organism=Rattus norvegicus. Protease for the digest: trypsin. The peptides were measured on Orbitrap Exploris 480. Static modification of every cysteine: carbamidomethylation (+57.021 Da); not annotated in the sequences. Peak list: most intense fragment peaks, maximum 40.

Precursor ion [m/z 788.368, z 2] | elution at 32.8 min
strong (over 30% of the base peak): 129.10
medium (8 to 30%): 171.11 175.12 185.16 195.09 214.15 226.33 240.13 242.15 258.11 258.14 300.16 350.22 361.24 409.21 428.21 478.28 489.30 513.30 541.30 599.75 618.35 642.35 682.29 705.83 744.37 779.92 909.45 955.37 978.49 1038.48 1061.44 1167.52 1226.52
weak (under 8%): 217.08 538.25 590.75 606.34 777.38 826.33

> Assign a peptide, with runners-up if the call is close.
  VLHGAQTSDEEKDF (99%)

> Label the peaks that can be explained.
409.21 y3 | 538.25 y4 | 1226.52 y11 | 682.29 y12++ | 350.22 b3 | 478.28 b5 | 606.34 b6 | 909.45 b9 | 1038.48 b10 | 1167.52 b11 | 705.83 b13++ | 185.16 a2